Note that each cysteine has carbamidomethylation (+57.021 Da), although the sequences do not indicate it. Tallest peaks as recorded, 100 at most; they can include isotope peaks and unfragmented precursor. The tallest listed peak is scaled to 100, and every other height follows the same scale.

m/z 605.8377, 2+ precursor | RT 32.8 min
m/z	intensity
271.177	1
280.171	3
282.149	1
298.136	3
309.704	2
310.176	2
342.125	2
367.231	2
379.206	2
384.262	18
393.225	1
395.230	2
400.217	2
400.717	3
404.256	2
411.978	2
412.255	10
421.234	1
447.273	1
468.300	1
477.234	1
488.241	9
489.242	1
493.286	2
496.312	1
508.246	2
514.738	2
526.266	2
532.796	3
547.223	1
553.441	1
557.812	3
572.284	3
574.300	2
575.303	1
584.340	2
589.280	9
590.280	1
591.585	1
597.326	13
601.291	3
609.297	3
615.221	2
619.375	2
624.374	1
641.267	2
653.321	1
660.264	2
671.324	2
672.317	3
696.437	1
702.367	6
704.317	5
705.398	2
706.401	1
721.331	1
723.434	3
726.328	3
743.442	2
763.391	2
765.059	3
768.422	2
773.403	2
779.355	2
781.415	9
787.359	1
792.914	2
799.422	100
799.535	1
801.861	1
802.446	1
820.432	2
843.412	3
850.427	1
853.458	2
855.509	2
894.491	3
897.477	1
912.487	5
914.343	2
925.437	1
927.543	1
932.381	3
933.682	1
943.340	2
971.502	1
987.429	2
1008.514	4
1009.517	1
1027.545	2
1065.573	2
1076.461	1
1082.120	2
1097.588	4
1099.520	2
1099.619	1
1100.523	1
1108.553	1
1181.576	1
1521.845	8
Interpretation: LANIPLTPEDK, almost certain, 99%
Modified residues: none | Elemental formula: C54H91N13O18 | Error: +0.3 ppm | Share of listed intensity explained: 56% | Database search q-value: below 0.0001 | Organism: Flavobacterium johnsoniae | Residues the ladder does not order: A2-N3, P8-K11
What each peak is:
799.422,y(7)
384.262,a(4)
597.326,p-17(2+)
412.255,b(4)
488.241,y(4)
589.280,y(5)
781.415,y(7)-18
702.367,y(6)
912.487,y(8)
1097.588,y(10)
894.491,y(8)-18
723.434,b(7)
400.217,y(7)(2+)
395.230,b(4)-17
282.149,b(3)-17
271.177,a(3)
489.242,y(4)+i
590.280,y(5)+i

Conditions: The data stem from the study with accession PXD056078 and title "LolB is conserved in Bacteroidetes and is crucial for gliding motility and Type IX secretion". The material is from Flavobacterium johnsoniae. For digestion, trypsin was used. The instrument was timsTOF Pro.